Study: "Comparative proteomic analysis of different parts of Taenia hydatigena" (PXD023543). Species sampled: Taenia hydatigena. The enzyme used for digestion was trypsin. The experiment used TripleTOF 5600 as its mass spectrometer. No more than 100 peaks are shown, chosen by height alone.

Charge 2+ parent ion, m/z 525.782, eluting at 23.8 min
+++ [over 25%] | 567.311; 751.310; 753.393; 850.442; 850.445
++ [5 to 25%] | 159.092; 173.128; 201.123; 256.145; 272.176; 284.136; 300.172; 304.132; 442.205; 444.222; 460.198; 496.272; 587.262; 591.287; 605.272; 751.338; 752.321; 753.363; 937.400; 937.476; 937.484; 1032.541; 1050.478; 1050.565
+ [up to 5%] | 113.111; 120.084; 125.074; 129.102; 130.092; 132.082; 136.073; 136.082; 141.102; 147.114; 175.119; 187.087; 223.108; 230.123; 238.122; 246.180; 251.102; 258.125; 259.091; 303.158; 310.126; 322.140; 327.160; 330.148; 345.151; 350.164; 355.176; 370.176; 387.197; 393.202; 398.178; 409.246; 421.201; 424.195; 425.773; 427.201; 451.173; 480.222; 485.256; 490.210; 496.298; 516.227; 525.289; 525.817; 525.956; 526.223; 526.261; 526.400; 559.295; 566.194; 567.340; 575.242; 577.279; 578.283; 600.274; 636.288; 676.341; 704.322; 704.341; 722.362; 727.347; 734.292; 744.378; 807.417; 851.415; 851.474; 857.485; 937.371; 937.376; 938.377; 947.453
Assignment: LSPWASYVK
Est. probability: 0.99
Runners-up: none
Modifications: none; Matched intensity: 39%; Bonds covered: 8 of 8; Protein: 1,4-alpha-glucan branching enzyme (TASK_LOCUS6961, A0A0R3W962); Position in protein: 156-164; Residues the ladder does not order: none
Peak identities: y1 at 147.114; y2 at 246.180; y3 at 409.246; y4 at 496.272; y5 at 567.311; y6 at 753.393; y7 at 850.445; y8 at 937.476; b2 at 201.123; y1-H2O at 129.102; a2 at 173.128; p at 1050.565; ASY internal at 322.140; PWA internal at 355.176; SPWA internal at 442.205; PWASY internal at 605.272; PWASYV internal at 704.341; immonium Y at 136.073; immonium W at 159.092